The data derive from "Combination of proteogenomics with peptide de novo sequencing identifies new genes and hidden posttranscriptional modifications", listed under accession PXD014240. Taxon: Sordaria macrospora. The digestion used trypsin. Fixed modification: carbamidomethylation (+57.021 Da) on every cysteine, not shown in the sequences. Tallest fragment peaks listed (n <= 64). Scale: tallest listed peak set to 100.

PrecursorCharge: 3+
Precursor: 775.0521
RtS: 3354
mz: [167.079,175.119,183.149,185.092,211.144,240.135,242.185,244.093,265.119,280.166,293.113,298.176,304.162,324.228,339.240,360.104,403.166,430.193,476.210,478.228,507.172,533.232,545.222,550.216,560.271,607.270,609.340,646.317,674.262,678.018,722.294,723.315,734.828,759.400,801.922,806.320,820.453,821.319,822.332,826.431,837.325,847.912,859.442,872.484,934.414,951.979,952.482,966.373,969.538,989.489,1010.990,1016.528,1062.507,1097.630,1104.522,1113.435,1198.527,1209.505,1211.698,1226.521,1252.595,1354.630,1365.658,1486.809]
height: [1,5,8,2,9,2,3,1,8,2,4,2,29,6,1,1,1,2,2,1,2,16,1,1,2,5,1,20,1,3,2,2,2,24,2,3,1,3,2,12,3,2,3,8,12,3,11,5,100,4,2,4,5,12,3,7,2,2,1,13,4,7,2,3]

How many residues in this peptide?
It has 20 residues.

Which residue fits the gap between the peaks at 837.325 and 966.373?
It works out to 129.048, which fits glutamate (E) (residue mass 129.043).

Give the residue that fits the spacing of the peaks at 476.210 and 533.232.
The peaks are 57.022 apart, matching glycine (G) with residue mass 57.021.

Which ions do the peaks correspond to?
y1 +R 175.119
y2 +E 304.162
y4 +GD 476.210
y5 +G 533.232
y6 +I 646.317
y7 +I 759.400
y8 +I 872.484
y9 +P 969.538
y10 +K 1097.630
y17(2+) 951.979
b2 +YE 293.113
b4 +KG 478.228
b5 +E 607.270
b6 +N[Deamidated] 722.294
b7 +D 837.325
b8 +E 966.373
b9 +F 1113.435
b10 +L 1226.521
b11 +K 1354.630
b10-17 1209.505
a2 265.119
a10 1198.527
int PI-28 183.149
int PI 211.144
int LK 242.185
int PII 324.228
int LKP 339.240
int EN[Deamidated]D 360.104
int KGEN[Deamidated] 430.193
int N[Deamidated]DEF 507.172

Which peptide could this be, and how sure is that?
  YEKGEN[Deamidated]DEFLKPIIIGGDER - probable

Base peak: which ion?
m/z 969.538 represents y9, namely the last 9 residues (PIIIGGDER), charge 1+.

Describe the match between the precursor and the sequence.
The error is -1.5 ppm relative to the theoretical m/z of 775.0533.

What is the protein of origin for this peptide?
2,3-bisphosphoglycerate-independent phosphoglycerate mutase (SMACR_03693, A0A8S9A4J1), residues 229 to 248; number of other genes with the same peptide: 1.